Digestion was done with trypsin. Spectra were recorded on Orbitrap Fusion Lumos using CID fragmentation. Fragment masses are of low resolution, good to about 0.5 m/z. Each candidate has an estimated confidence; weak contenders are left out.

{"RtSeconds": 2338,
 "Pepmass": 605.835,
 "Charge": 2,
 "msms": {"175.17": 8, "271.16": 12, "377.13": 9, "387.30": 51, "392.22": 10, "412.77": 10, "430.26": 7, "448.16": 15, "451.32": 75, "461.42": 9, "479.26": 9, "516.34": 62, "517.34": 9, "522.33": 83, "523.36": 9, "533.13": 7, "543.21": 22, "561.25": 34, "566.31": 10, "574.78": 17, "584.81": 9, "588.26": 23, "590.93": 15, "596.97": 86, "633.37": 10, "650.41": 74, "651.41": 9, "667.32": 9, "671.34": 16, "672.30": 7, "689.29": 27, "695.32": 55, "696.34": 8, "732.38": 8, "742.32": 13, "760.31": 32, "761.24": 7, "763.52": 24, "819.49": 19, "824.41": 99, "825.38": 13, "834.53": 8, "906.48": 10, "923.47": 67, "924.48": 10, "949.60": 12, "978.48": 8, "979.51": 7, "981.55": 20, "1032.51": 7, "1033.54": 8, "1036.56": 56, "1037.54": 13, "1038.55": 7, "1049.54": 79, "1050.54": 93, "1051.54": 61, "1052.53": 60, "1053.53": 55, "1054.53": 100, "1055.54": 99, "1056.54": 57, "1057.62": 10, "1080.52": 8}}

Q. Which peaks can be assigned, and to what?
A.
* 175.17 = y1
* 271.16 = y2-17
* 387.30 = y3
* 392.22 = b1
* 451.32 = a2
* 461.42 = b2-18
* 479.26 = b2
* 516.34 = y4
* 517.34 = y4 iso1
* 566.31 = b3
* 596.97 = prec-18^2+
* 667.32 = a4
* 695.32 = b4
* 696.34 = b4 iso1
* 732.38 = y6
* 819.49 = y7
* 824.41 = b5
* 825.38 = b5 iso1
* 923.47 = b6
* 924.48 = b6 iso1
* 1036.56 = b7
* 1037.54 = b7 iso1

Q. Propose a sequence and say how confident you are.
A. [+304.2071]-SSSEEVLR [99%]

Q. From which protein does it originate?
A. Disheveled-associated activator of morphogenesis 1 (Daam1, A0A8I6GM04), residues 799 to 806.

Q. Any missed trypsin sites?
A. Zero.

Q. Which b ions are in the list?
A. b1, b2, b3, b4, b5, b6 and b7.

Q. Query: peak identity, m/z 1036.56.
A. The peak at m/z 1036.56 is assigned to b7, which represents the first 7 residues (SSSEEVL), charge 1+.